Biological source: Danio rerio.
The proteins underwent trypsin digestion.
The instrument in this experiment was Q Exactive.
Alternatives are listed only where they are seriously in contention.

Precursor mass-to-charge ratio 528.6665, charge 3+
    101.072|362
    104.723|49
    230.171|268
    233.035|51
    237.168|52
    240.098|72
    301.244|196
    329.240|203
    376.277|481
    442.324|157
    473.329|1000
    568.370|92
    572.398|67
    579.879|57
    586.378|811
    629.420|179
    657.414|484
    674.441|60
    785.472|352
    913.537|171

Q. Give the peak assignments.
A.
| m/z | ion |
|---|---|
| 101.072 | Q immonium |
| 230.171 | whole tag |
| 237.168 | y2++ |
| 301.244 | a1 |
| 329.240 | b1 |
| 376.277 | y1 |
| 442.324 | b2 |
| 473.329 | y2 |
| 568.370 | b4-H2O |
| 572.398 | y3 |
| 586.378 | b4 |
| 629.420 | a5 |
| 657.414 | b5 |
| 785.472 | b6 |
| 913.537 | b7 |

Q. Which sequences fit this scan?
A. [TMT6plex]-VLSGAQQVVPK[TMT6plex], high, 99%